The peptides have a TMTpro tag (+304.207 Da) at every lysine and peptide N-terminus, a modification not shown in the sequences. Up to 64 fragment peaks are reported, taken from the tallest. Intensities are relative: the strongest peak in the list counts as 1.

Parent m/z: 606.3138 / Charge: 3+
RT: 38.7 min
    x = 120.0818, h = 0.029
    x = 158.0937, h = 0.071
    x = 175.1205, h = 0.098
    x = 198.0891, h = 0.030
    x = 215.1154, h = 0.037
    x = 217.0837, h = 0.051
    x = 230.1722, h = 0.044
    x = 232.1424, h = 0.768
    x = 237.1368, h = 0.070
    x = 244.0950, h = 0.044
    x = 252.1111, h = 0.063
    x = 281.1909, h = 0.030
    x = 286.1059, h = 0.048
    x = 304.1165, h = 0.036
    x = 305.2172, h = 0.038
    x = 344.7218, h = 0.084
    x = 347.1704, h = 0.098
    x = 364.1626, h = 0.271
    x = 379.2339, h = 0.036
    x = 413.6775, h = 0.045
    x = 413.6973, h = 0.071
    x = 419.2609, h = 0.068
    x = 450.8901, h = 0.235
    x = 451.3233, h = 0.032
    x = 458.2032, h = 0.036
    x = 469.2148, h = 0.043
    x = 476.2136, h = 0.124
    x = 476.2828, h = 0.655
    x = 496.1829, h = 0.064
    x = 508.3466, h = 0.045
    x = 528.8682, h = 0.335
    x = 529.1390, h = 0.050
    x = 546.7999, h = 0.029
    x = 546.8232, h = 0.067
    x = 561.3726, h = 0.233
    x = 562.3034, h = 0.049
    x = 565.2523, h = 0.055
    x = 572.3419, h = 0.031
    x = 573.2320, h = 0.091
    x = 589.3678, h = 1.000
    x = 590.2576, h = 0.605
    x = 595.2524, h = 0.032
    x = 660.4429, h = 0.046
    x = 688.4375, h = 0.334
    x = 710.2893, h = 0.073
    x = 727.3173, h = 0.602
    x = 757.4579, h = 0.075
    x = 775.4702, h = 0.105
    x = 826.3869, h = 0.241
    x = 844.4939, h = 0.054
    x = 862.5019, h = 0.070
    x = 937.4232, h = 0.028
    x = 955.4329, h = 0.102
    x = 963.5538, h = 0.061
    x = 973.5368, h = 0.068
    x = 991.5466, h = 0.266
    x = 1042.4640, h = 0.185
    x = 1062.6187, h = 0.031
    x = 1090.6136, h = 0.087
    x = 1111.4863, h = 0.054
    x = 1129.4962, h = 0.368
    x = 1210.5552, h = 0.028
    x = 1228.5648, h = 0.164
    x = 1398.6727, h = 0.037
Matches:
  NGLVSSEVHNEDGR (99%)
PTMs: only the fixed ones; Elemental formula: C68[13C]7H122N22[15N]2O28; Theoretical neutral mass: 1815.9036 Da; Precursor error: +8.8 ppm; Explained intensity: 87%; Organism: Mus musculus
Assignments:
    x = 120.0818, h = 0.029, annotation = none
    x = 158.0937, h = 0.071, annotation = y1-NH3
    x = 175.1205, h = 0.098, annotation = y1
    x = 198.0891, h = 0.030, annotation = none
    x = 215.1154, h = 0.037, annotation = y2-NH3
    x = 217.0837, h = 0.051, annotation = internal SE
    x = 230.1722, h = 0.044, annotation = none
    x = 232.1424, h = 0.768, annotation = y2
    x = 237.1368, h = 0.070, annotation = internal VH
    x = 244.0950, h = 0.044, annotation = internal NE
    x = 252.1111, h = 0.063, annotation = internal HN
    x = 281.1909, h = 0.030, annotation = none
    x = 286.1059, h = 0.048, annotation = internal SSE-H2O
    x = 304.1165, h = 0.036, annotation = internal SSE
    x = 305.2172, h = 0.038, annotation = intact tag
    x = 344.7218, h = 0.084, annotation = none
    x = 347.1704, h = 0.098, annotation = y3
    x = 364.1626, h = 0.271, annotation = y6^2
    x = 379.2339, h = 0.036, annotation = none
    x = 413.6775, h = 0.045, annotation = none
    x = 413.6973, h = 0.071, annotation = y7^2
    x = 419.2609, h = 0.068, annotation = b1
    x = 450.8901, h = 0.235, annotation = none
    x = 451.3233, h = 0.032, annotation = none
    x = 458.2032, h = 0.036, annotation = y4-H2O
    x = 469.2148, h = 0.043, annotation = y8-H2O^2
    x = 476.2136, h = 0.124, annotation = y4
    x = 476.2828, h = 0.655, annotation = b2
    x = 496.1829, h = 0.064, annotation = internal HNED
    x = 508.3466, h = 0.045, annotation = none
    x = 528.8682, h = 0.335, annotation = none
    x = 529.1390, h = 0.050, annotation = none
    x = 546.7999, h = 0.029, annotation = none
    x = 546.8232, h = 0.067, annotation = none
    x = 561.3726, h = 0.233, annotation = a3
    x = 562.3034, h = 0.049, annotation = none
    x = 565.2523, h = 0.055, annotation = y10^2
    x = 572.3419, h = 0.031, annotation = b3-NH3
    x = 573.2320, h = 0.091, annotation = y5-NH3
    x = 589.3678, h = 1.000, annotation = b3
    x = 590.2576, h = 0.605, annotation = y5
    x = 595.2524, h = 0.032, annotation = none
    x = 660.4429, h = 0.046, annotation = a4
    x = 688.4375, h = 0.334, annotation = b4
    x = 710.2893, h = 0.073, annotation = y6-NH3
    x = 727.3173, h = 0.602, annotation = y6
    x = 757.4579, h = 0.075, annotation = b5-H2O
    x = 775.4702, h = 0.105, annotation = b5
    x = 826.3869, h = 0.241, annotation = y7
    x = 844.4939, h = 0.054, annotation = b6-H2O
    x = 862.5019, h = 0.070, annotation = b6
    x = 937.4232, h = 0.028, annotation = y8-H2O
    x = 955.4329, h = 0.102, annotation = y8
    x = 963.5538, h = 0.061, annotation = a7
    x = 973.5368, h = 0.068, annotation = b7-H2O
    x = 991.5466, h = 0.266, annotation = b7
    x = 1042.4640, h = 0.185, annotation = y9
    x = 1062.6187, h = 0.031, annotation = a8
    x = 1090.6136, h = 0.087, annotation = b8
    x = 1111.4863, h = 0.054, annotation = y10-H2O
    x = 1129.4962, h = 0.368, annotation = y10
    x = 1210.5552, h = 0.028, annotation = y11-H2O
    x = 1228.5648, h = 0.164, annotation = y11
    x = 1398.6727, h = 0.037, annotation = y13

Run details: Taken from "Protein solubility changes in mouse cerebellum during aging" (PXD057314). Sample organism: Mus musculus. The protease here was trypsin. Instrument = Orbitrap Exploris 480; fragmentation = HCD.